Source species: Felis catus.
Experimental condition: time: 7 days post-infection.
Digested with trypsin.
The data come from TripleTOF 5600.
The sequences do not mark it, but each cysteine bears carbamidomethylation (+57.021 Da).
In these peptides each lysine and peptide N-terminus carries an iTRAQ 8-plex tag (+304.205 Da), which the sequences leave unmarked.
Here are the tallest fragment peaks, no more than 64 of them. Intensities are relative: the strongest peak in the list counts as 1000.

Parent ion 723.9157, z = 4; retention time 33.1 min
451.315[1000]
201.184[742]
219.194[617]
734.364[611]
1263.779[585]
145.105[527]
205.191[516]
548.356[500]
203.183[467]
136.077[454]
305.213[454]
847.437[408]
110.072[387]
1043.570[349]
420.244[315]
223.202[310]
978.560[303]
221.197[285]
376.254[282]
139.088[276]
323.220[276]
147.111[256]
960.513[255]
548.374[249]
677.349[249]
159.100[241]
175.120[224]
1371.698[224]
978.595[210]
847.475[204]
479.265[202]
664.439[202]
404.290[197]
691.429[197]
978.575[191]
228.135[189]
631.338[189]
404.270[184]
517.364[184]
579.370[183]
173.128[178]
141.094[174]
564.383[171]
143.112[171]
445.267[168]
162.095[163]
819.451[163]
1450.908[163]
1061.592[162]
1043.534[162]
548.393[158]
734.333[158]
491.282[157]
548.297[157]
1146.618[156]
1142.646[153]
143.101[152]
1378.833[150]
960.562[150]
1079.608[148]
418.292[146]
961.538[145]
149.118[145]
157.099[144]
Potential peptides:
#1 DAGEGLLTVQILDPEGKPK: 0.90
Modifications: only the fixed ones | Formula: C108[13C]21H218N31[15N]3O39 | Monoisotopic mass: 2891.6736 Da | Intensity explained: 31% | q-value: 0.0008 | Source protein: Calponin-homology (CH) domain-containing protein (FLNC, A0ABI7X0H7) | Protein positions: 1590-1608 | Order not shown by the fragments: V9-L12, P14-K17
Ion assignments:
305.213  intact tag
420.244  b1+
451.315  y1+
491.282  b2+
548.297  b3+
548.374  y2+
677.349  b4+
734.364  b5+
819.451  a6+
847.437  b6+
960.513  b7+
1043.570  b8-H2O+
1061.592  b8+
1142.646  b9-H2O+
1263.779  y6+
1378.833  y7+